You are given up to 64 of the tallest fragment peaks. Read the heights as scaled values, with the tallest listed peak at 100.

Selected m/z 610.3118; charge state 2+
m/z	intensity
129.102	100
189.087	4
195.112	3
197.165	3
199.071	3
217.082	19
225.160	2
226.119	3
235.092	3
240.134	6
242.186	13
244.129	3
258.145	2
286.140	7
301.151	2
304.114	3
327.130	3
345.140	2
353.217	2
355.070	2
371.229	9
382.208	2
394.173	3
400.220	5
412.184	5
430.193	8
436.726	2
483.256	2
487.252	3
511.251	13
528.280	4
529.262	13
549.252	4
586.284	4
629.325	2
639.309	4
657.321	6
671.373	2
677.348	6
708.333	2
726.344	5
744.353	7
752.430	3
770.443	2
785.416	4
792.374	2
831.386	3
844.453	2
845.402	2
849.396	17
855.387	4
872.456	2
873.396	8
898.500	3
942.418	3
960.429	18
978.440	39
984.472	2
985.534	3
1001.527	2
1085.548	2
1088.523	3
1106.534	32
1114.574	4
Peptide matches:
1. IKEGDKVGASES - 0.99
Formula: C50H86N14O21; Calculated mass: 1218.6092 Da; Explained intensity: 48%; Backbone bonds with an ion: 10 of 11; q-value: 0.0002; Termini: one end was not made by the enzyme; Residues the ladder does not order: G8-A9
Peak identities:
- 217.082: y2-H2O
- 225.160: b2-NH3
- 235.092: y2
- 240.134: int. KE-H2O
- 242.186: b2
- 244.129: int. DK
- 258.145: int. KE
- 301.151: int. GDK
- 304.114: y3-H2O
- 345.140: int. GASE
- 353.217: b3-H2O
- 371.229: b3
- 400.220: int. GDKV
- 430.193: int. KEGD
- 549.252: y6
- 671.373: b6
- 677.348: y7
- 752.430: b7-H2O
- 770.443: b7
- 792.374: y8
- 831.386: y9-H2O
- 849.396: y9
- 898.500: b9
- 960.429: y10-H2O
- 978.440: y10
- 985.534: b10
- 1088.523: y11-H2O
- 1106.534: y11
- 1114.574: b11

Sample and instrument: The sample under study is from Caenorhabditis elegans. Conditions of this sample: strain: syp-4::ha(ie29); gfp::cosa-1(meIs8); genotype: HA-tagged SYP-4, GFP-tagged COSA-1; material: meiotic nuclei from germline; time: young adult (48 hours after L1); medium: peptone-enriched nematode growth medium with E. coli OP50; treatment: bait: anti-HA antibody (SYP-4::HA); extract: anti-HA immunoprecipitation, in-gel digestion. Digest: chymotrypsin.